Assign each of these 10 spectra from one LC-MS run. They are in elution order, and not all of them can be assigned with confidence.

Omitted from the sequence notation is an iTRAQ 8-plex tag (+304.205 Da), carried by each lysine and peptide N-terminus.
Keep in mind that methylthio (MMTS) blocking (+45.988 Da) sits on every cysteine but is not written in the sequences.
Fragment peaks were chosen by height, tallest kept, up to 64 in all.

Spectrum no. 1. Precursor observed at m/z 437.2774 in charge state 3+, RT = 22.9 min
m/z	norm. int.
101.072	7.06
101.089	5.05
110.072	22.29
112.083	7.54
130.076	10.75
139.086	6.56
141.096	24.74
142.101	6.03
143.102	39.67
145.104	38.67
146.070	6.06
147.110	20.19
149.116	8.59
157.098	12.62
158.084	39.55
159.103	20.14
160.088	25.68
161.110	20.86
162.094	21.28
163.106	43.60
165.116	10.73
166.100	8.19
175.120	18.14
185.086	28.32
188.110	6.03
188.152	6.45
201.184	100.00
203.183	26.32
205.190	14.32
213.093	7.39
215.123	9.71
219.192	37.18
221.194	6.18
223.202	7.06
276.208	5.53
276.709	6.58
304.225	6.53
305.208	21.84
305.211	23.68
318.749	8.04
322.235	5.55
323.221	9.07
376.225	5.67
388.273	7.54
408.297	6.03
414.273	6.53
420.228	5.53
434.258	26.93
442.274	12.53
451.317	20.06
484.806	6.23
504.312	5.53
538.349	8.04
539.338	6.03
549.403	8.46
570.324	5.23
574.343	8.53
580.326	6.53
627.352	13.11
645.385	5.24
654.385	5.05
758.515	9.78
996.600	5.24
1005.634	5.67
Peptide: unknown

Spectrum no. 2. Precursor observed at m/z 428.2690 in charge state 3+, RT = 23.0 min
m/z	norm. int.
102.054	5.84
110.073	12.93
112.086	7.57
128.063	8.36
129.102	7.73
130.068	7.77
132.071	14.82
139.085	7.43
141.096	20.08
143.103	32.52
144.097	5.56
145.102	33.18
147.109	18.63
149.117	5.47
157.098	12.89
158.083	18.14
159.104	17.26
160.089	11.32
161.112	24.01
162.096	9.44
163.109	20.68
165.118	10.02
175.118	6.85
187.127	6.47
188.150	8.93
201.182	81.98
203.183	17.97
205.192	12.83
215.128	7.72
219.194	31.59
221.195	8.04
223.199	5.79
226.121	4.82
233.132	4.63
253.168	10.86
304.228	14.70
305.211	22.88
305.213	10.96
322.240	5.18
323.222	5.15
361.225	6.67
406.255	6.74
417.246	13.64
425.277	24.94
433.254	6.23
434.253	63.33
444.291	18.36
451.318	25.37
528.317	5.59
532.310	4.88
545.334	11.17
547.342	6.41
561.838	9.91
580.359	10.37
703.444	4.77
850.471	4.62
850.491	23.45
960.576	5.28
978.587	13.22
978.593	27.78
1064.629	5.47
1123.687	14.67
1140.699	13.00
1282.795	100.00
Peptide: unassigned

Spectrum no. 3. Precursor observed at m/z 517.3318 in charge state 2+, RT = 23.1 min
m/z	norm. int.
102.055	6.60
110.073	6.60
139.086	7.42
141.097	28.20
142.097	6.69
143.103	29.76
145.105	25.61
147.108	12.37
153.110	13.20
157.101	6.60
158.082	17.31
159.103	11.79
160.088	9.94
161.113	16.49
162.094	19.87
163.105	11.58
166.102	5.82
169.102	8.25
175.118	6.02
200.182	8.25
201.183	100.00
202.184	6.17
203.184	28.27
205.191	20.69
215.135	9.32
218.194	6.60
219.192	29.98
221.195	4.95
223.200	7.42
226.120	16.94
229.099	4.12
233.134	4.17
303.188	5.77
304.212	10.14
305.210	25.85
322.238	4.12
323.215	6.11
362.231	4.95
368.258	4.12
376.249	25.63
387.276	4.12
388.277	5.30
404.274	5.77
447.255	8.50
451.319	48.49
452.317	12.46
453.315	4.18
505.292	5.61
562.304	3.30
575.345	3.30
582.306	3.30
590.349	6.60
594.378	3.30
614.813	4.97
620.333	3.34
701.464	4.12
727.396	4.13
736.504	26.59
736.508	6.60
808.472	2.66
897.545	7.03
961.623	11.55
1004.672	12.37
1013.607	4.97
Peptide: unassigned

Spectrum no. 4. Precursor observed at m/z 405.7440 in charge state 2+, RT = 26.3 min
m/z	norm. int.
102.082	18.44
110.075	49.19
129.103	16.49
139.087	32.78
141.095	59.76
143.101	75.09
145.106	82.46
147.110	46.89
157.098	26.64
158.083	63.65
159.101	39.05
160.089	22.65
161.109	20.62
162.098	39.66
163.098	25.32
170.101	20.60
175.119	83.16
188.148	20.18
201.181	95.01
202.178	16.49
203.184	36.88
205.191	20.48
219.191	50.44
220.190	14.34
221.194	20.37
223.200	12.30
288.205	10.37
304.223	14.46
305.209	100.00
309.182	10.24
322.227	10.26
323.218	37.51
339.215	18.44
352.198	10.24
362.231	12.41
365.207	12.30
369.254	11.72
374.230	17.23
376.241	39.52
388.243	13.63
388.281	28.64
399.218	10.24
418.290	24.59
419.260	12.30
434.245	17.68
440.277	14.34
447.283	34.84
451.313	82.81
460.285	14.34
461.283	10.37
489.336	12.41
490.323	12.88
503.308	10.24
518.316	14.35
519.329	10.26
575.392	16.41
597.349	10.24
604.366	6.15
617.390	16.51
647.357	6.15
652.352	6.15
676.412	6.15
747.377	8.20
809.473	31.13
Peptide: unassigned

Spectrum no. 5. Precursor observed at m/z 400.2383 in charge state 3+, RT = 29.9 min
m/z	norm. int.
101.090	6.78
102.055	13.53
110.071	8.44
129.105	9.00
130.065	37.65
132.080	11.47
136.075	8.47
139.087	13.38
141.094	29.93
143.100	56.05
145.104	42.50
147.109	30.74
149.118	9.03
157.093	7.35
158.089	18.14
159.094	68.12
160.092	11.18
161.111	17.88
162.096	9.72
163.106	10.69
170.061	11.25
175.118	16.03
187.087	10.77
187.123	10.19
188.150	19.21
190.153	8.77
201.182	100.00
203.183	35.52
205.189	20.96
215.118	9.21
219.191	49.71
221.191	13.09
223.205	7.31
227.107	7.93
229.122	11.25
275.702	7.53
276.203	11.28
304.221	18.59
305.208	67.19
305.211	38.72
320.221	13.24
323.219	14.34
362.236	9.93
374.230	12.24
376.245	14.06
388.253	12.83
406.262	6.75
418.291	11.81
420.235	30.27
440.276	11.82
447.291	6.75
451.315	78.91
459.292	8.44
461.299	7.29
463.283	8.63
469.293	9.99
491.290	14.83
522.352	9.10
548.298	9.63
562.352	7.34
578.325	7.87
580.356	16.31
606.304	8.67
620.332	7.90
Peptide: none found

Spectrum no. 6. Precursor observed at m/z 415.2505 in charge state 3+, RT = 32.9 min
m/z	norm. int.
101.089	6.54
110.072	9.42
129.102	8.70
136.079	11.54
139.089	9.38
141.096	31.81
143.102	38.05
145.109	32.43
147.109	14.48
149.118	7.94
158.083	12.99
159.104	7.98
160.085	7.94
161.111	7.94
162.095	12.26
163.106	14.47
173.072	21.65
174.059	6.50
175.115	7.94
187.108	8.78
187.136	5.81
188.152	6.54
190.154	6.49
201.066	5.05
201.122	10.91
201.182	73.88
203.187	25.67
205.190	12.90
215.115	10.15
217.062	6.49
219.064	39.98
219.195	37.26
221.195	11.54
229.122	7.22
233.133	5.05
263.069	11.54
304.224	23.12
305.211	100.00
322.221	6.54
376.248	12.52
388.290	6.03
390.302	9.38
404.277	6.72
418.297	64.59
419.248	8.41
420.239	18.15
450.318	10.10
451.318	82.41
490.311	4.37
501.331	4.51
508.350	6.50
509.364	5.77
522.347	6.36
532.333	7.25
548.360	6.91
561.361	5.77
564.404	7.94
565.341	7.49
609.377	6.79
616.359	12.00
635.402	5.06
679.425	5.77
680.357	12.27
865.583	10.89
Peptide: no reliable match

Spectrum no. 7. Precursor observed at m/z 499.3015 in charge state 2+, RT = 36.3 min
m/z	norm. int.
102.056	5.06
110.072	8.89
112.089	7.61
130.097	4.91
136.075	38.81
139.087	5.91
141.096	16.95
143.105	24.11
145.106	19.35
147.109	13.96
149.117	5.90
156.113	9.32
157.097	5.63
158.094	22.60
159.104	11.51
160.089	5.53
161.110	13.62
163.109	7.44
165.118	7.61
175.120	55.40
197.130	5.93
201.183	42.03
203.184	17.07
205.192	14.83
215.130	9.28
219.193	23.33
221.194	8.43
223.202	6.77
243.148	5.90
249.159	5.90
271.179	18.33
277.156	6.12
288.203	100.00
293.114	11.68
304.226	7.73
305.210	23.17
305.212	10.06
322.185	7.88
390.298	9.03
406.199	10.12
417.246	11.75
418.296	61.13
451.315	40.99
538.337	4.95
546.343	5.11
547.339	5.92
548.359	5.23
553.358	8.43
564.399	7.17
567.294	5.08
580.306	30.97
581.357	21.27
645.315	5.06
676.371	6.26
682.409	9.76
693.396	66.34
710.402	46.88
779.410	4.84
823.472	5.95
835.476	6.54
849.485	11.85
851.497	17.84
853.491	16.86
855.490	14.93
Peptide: unknown

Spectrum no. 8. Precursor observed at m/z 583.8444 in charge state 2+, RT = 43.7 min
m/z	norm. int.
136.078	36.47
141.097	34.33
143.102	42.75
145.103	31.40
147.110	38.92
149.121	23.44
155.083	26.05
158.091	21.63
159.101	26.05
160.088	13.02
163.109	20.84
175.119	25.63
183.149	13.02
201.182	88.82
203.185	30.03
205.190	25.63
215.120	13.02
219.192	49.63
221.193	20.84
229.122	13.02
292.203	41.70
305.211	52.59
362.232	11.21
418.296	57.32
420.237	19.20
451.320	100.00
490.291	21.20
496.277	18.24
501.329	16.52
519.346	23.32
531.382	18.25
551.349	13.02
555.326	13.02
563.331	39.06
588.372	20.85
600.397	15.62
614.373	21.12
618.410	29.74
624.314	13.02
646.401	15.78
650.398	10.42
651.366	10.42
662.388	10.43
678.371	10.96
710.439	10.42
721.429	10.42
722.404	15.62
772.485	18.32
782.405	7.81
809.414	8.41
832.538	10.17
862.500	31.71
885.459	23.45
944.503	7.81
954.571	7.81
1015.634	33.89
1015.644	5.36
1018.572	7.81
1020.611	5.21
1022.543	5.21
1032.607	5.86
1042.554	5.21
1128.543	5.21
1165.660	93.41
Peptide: no peptide assigned

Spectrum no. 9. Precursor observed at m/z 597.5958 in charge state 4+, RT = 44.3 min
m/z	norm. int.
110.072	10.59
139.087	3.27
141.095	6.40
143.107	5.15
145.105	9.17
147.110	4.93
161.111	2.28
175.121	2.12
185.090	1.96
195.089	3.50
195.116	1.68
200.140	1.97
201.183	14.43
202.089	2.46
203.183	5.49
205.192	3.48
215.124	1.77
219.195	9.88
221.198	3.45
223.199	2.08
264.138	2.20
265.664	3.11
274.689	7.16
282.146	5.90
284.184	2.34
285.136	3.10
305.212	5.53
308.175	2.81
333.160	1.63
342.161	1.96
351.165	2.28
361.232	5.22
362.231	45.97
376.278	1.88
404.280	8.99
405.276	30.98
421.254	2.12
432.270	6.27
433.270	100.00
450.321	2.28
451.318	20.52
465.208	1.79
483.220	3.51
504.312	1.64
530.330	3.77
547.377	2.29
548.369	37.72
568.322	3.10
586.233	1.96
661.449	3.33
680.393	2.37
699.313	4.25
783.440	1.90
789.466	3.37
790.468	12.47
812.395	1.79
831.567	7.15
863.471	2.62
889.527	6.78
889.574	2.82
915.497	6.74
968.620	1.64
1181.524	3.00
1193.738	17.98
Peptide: unknown

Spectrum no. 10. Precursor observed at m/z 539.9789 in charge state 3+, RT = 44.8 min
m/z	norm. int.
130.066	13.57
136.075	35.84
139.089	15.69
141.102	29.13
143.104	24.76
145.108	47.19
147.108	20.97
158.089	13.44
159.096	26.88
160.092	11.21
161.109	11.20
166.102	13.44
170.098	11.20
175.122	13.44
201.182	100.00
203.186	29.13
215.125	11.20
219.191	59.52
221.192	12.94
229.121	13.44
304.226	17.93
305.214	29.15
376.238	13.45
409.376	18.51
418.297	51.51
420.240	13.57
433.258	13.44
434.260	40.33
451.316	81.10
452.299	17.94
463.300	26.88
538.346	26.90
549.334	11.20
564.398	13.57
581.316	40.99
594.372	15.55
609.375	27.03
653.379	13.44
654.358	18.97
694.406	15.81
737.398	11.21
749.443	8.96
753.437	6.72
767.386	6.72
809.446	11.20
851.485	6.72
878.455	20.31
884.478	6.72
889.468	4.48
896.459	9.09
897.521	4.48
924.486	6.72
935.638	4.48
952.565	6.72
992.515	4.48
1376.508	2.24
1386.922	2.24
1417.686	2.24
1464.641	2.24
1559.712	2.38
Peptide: EFLDSLASK
Posterior probability: 95%
Not ruled out: -
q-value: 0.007; Protein: Transcriptional regulator QRICH1 (QRICH1, Q2TAL8)
Assigned peaks: tag ion at 305.214, b1 at 434.260, y1 at 451.316, y2 at 538.346, b2 at 581.316, b3 at 694.406, b4 at 809.446, b5-H2O at 878.455, b5 at 896.459

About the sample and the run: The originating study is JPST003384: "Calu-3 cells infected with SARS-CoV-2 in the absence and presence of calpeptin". Taxonomy: Homo sapiens. Sample details: strain: Calu-3; material: cells. Digestion: trypsin. Data acquired on TripleTOF 5600.